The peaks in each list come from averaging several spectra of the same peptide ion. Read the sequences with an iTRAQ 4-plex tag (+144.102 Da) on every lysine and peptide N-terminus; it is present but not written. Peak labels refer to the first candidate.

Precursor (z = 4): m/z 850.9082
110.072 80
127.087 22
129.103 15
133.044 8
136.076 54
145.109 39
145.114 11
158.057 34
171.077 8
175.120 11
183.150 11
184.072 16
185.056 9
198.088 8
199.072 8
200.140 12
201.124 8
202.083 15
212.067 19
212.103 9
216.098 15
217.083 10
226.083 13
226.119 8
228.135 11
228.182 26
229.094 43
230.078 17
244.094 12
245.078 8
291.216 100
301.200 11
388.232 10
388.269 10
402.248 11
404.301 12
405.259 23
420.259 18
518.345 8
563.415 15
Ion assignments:
291.216: y1 +K
563.415: y2 +K
136.076: imm. Y
145.109: intact tag
Candidate sequences:
  INSMNNLQSEDLNNDPMNQQDYDKK [60%]

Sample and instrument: Material from Plasmodium falciparum was analysed. Peptides were fragmented with HCD.